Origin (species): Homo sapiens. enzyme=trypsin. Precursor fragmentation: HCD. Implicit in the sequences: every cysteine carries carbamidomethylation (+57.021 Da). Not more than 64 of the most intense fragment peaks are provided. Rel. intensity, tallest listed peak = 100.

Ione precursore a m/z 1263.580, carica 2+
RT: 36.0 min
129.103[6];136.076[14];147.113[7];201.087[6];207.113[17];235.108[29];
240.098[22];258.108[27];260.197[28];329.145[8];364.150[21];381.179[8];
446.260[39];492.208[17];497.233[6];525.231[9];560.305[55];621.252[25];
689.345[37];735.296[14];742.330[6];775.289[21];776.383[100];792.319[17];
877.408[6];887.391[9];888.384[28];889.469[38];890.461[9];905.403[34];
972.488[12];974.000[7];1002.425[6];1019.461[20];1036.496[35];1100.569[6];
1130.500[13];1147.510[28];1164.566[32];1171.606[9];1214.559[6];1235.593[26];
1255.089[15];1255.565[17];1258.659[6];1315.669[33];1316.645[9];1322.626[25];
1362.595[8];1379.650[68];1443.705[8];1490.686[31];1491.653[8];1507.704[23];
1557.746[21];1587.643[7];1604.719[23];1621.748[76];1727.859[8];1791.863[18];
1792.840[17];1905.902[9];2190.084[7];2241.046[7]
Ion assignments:
129.103	y1-H2O
136.076	Imm-Y
147.113	y1
201.087	int(AE)
207.113	a2
235.108	b2
240.098	int(EQ-H2O)
258.108	int(EQ)
260.197	y2
329.145	int(AEQ)
364.150	b3
446.260	y4
492.208	b4
560.305	y5
621.252	b5
689.345	y6
735.296	b6
775.289	b7-NH3
776.383	y7
792.319	b7
877.408	a8
887.391	b8-H2O
888.384	b8-NH3
889.469	y8
905.403	b8
1002.425	b9-NH3
1019.461	b9
1036.496	y9
1147.510	b10
1164.566	y10
1235.593	y11
1322.626	y12
1362.595	b13
1379.650	y13
1443.705	y14-CH4SO
1490.686	y14-NH3
1507.704	y14
1557.746	y15-CH4SO
1604.719	y15-NH3
1621.748	y15
1727.859	y17-CH4SO
1791.863	y17
1905.902	y18
Assignment: YAEQENGINQGSAQM[+15.9949]LSENGELK (prob. 0.99)
Mods: oxidation on M15
Monoisotopic mass: 2525.1340 Da
Cleavages seen: 20 of 22
Residues whose order the peaks leave open: Y1-A2, G20-E21